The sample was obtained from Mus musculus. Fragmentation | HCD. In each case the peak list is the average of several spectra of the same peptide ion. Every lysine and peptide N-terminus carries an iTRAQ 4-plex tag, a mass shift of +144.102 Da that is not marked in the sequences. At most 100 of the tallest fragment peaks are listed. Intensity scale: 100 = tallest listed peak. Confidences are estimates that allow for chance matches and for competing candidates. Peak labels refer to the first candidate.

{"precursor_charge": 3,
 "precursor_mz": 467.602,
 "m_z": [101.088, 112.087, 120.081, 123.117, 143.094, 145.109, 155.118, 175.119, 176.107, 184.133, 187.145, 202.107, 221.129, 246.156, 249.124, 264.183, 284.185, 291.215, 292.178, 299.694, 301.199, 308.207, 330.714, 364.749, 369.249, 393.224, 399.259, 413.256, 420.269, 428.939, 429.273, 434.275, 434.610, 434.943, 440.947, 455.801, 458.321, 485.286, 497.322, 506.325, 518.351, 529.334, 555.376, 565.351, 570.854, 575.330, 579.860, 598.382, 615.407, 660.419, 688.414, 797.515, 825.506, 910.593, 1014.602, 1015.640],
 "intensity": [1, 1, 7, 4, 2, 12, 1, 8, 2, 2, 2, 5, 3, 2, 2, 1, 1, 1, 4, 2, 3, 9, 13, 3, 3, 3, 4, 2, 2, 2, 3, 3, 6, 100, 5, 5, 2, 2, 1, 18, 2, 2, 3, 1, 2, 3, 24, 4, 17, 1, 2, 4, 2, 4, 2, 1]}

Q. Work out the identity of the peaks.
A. y1 +R = 175.12, y2 +A = 246.16, y3 +K = 518.35, y4 +P = 615.41, y4²⁺ = 308.21, y5²⁺ +L = 364.75, b1 +F = 292.18, b2 +T = 393.22, y4-NH3 = 598.38, y4-NH3²⁺ = 299.69, y6-H3PO4 = 797.52, y6-H3PO4²⁺ = 399.26, y7-H3PO4 = 910.59, y7-H3PO4²⁺ = 455.80, b4-H3PO4 = 575.33, b5-H3PO4 = 688.41, b7-H3PO4²⁺ = 529.33, a1 = 264.18, p-H3PO4³⁺ = 434.94, immonium R-NH3 = 112.09, immonium F = 120.08, whole tag = 145.11

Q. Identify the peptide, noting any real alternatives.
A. FTIS(+79.97)LPKAR
Confidence: 0.99
Next best: nothing close

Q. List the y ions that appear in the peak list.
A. y1, y2, y3, y4 and y5.

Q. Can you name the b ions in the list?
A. b1 and b2.